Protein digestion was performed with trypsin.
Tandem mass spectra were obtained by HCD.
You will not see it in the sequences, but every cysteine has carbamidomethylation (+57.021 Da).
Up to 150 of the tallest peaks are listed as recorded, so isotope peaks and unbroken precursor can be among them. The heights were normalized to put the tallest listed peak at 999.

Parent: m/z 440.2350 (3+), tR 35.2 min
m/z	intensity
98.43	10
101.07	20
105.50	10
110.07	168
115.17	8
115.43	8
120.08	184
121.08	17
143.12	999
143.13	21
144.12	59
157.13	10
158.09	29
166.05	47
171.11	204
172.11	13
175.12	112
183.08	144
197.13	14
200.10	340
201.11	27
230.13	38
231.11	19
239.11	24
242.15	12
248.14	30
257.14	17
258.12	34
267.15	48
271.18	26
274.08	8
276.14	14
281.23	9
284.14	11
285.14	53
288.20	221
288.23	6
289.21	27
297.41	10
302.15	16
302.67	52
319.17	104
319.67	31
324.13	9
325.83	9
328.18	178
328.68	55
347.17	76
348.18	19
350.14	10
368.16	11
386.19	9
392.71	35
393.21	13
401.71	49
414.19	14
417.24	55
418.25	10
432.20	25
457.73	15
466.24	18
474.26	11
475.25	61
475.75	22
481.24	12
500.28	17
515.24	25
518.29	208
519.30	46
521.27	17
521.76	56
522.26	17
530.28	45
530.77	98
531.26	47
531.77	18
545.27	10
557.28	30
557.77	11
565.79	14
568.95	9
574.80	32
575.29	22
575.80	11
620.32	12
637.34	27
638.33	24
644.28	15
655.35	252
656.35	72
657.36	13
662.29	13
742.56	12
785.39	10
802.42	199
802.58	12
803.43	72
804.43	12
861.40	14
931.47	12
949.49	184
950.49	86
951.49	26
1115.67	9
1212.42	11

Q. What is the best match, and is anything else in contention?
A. {"GLAQFFHTELR": "99%"}

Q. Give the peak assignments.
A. 143.12 a2; 200.10 internal AQ; 655.35 y5; 288.20 y2; 518.29 y4; 171.11 b2; 802.42 y6; 120.08 F immonium; 949.49 y7; 328.18 y5++; 110.07 H immonium; 175.12 y1; 319.17 y5-H2O++; 530.77 y8-NH3++; 950.49 y7 M+1; 347.17 internal AQF; 656.35 y5 M+1; 803.43 y6 M+1; 475.25 y7++; 144.12 a2 M+1; 328.68 y5++ M+1; 417.24 y3; 285.14 internal FH; 401.71 y6++; 519.30 y4 M+1; 530.28 y8-H2O++; 392.71 y6-H2O++; 574.80 y9++; 319.67 y5-H2O++ M+1; 248.14 internal QF-CO; 158.09 y1-NH3; 289.21 y2 M+1; 201.11 internal AQ M+1; 637.34 y5-H2O; 951.49 y7 M+2; 271.18 y2-NH3; 432.20 internal FFH; 638.33 y5-NH3; 239.11 internal HT; 475.75 y7++ M+1; 575.29 y9++ M+1; 101.07 Q immonium; 348.18 internal AQF M+1; 466.24 y7-H2O++; 121.08 F immonium M+1; 257.14 internal FH-CO; 500.28 y4-H2O; 276.14 internal QF; 565.79 y9-H2O++; 393.21 y6-H2O++ M+1; 657.36 y5 M+2; 172.11 internal AQ-CO; 804.43 y6 M+2; 242.15 b3; 481.24 internal HTEL; 368.16 internal HTE; 575.80 y9++ M+2; 785.39 y6-NH3; 418.25 y3 M+1